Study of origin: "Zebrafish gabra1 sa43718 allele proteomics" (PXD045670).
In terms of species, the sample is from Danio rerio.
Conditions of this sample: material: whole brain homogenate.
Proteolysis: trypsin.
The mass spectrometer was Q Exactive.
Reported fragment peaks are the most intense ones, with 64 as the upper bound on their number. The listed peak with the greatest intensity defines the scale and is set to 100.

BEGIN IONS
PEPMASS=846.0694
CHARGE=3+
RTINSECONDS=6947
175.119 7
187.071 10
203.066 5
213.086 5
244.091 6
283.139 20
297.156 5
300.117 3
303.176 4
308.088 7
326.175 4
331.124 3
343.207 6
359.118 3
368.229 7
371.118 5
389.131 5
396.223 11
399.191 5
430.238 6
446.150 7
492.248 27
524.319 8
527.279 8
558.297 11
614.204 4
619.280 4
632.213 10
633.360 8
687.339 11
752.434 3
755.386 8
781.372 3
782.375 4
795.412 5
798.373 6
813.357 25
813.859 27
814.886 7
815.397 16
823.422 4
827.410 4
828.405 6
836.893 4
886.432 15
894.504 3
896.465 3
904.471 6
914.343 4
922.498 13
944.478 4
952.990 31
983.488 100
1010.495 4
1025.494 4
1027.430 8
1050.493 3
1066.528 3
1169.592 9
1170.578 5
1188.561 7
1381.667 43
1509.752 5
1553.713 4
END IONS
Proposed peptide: ADSDQDPGQIKPDSVPAQEQSPAR, 99%
Calculated mass: 2535.1837 Da; Precursor mass error: +1.0 ppm; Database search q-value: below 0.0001; Protein: Synapsin-1 (syn2b, A0A0R4IJU5); Location: 555-578; Observed mass: 2535.186 Da; Residues the ladder does not order: A1-D2, S3-D4, G8-Q9, P12-D13, S14-V15, P22-A23
Assignments:
175.119: y1
187.071: b2
203.066: DS internal
213.086: DP internal
244.091: DQ internal
283.139: PGQ internal
297.156: PAQ internal
300.117: PDS internal
331.124: SDQ internal
343.207: y3
359.118: DQD internal
371.118: b4-H2O
389.131: b4
396.223: PGQI internal
430.238: y4
446.150: DSDQ internal
492.248: y9^2
524.319: PGQIK internal
558.297: y5
614.204: b6-H2O
632.213: b6
687.339: y6
755.386: y14^2
798.373: y7-NH3
815.397: y7
886.432: y8
904.471: y17^2
914.343: b9
944.478: y18-NH3^2
952.990: y18^2
983.488: y9
1010.495: y19^2
1027.430: b10
1169.592: y11
1381.667: y13
1509.752: y14
1553.713: b15